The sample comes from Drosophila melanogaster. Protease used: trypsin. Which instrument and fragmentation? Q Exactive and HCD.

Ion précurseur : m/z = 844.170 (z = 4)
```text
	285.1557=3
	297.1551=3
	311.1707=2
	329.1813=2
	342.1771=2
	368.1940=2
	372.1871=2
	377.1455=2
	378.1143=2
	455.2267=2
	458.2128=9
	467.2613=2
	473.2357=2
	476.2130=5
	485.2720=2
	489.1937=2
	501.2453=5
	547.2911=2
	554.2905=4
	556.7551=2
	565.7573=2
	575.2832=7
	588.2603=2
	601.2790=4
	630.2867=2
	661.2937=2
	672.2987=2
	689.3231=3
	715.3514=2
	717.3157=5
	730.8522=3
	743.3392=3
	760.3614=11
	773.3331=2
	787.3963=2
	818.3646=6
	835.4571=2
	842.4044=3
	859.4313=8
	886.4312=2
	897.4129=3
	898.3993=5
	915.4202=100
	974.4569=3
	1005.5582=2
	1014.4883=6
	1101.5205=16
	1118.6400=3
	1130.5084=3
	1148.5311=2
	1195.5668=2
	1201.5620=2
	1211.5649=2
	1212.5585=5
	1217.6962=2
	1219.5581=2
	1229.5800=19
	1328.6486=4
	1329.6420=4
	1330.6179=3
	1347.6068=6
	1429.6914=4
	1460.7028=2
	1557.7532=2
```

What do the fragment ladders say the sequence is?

Precursor neutral mass is 3372.651 Da (m/z 844.170, charge state 4+).

The y ladder begins at 19.018 (water plus a proton) and is read from the C-terminus:
y? 501.2453: +482.2275 = a gap (residues unknown)
y? 630.2867: +129.0414 = E
y? 717.3157: +87.0290 = S
y? 818.3646: +101.0489 = T
y? 915.4202: +97.0556 = P
y? 1014.4883: +99.0681 = V
y? 1101.5205: +87.0322 = S
y? 1229.5800: +128.0595 = Q
y? 1328.6486: +99.0686 = V
y? 1429.6914: +101.0428 = T
y? 1557.7532: +128.0618 = Q
From the final y ion to the whole peptide (MH+): 1815.90 = a gap (residues unknown)

With a proton (1.007) as the starting point, the b ladder from the N-terminus reads:
b? 476.2130: +475.2057 = a gap (residues unknown)
b? 575.2832: +99.0702 = V
b? 689.3231: +114.0399 = N
b? 760.3614: +71.0383 = A
b? 859.4313: +99.0699 = V
b? 974.4569: +115.0256 = D
b? 1148.5311: +174.0742 = a mass that would fit S + S
b? 1219.5581: +71.0270 = A
b? 1347.6068: +128.0487 = Q
b? 1460.7028: +113.0960 = L/I

Between the cleavages of b 1460.7028 and y 1557.7532, by the precursor mass: 356.21 = a gap (residues unknown)

These steps get as far as <475.2057>VNAVD<174.0742>AQL<356.21>QTVQSVPTSE<482.2275>, leaving the gaps open. Leu and Ile weigh the same, so both are written L.

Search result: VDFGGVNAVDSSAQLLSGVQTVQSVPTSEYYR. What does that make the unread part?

VDFGG weighs 475.207, for the gap of 475.2057.
SS weighs 174.064, for the gap of 174.0742.
LSGV weighs 356.206, for the gap of 356.21.
YYR weighs 482.228, for the gap of 482.2275.
The whole peptide comes to 3372.647 Da, against 3372.651 measured.

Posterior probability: 99%
Peak labels:
ion	m/z
int. VNA	285.16
int. VQT-H2O	311.17
int. VQT	329.18
int. GVNA	342.18
int. SGVQ	372.19
int. DFGG	377.15
y7++	458.21
b5	476.21
y3	501.25
a6	547.29
b6	575.28
y4	630.29
b7-NH3	672.30
b7	689.32
y12++	715.35
y5	717.32
b8-NH3	743.34
b8	760.36
y6	818.36
b9-NH3	842.40
b9	859.43
y7-H2O	897.41
y7-NH3	898.40
y7	915.42
b10	974.46
y8	1014.49
y9	1101.52
b12-H2O	1130.51
b12	1148.53
y10-H2O	1211.56
y10-NH3	1212.56
b13	1219.56
y10	1229.58
y11	1328.65
y11 13C	1329.64
b14	1347.61
y12	1429.69
b15	1460.70
y13	1557.75